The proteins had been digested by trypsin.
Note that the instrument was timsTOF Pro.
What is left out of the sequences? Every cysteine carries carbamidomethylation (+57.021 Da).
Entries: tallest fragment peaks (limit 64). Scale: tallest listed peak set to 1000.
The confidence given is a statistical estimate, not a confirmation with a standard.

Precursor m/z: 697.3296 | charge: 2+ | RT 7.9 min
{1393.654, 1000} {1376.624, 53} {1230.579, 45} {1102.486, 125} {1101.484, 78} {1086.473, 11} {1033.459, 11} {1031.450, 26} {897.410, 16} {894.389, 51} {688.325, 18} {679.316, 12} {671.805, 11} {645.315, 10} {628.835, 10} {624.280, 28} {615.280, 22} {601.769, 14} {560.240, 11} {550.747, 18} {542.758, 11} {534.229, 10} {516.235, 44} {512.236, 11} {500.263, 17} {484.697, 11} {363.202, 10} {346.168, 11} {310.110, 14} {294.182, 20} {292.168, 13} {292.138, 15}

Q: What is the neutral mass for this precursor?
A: Result 1392.645 Da; calc: (m/z − 1.00728) × 2.

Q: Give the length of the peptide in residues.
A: A total of 11 residues.

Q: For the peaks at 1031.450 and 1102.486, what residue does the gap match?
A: The distance between the peaks is 71.036, which fits the residue mass of alanine (A), 71.037.

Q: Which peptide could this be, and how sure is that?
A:
#1 YKAHDENNQFK	99%

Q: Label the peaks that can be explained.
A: b2 at 292.168, y2 at 294.182, b3 at 363.202, b4 at 500.263, y8++ at 516.235, b9++ at 550.747, b5 at 615.280, b10++ at 624.280, parent-H2O++ at 688.325, y7 at 894.389, y8 at 1031.450, y9 at 1102.486, y10 at 1230.579, parent at 1393.654

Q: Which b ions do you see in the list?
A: b2, b3, b4, b5, b9 and b10.